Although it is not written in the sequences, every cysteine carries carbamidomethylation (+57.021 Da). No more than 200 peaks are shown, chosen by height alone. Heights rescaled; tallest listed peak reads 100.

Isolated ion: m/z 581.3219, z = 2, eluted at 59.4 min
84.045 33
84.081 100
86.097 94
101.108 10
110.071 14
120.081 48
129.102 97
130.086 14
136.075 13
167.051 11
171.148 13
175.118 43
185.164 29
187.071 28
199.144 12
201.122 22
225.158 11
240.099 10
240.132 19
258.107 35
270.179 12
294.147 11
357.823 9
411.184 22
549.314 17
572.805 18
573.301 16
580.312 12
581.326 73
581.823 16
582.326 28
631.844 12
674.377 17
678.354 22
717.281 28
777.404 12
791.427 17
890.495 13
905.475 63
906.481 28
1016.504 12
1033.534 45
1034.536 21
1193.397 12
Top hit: KQNLENLFR - 99%
Chemical formula: C51H84N16O15 | Backbone bonds with an ion: 6 of 8 | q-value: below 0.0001 | Source protein: PbpE (BATR1942_00405, A0ABN3ZA57) | Taxon: Bacillus atrophaeus | Precursor neutral mass: 1160.629 Da | Stretches of unproven order: N6-F8
Assignments: {"84.045": "imm(E-H2O)", "84.081": "imm(K-NH3)", "86.097": "imm(L/I)", "101.108": "a1", "120.081": "imm(F)", "175.118": "y1", "240.132": "b2-NH3", "549.314": "y4", "572.805": "precursor-NH3^2", "573.301": "precursor-NH3^2 iso1", "678.354": "y5", "791.427": "y6", "905.475": "y7", "906.481": "y7 iso1", "1016.504": "y8-NH3", "1033.534": "y8", "1034.536": "y8 iso1"}

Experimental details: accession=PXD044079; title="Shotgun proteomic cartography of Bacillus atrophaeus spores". Sample species: Bacillus atrophaeus ATCC 9372. The protease here was trypsin. Spectra were acquired on Q Exactive HF.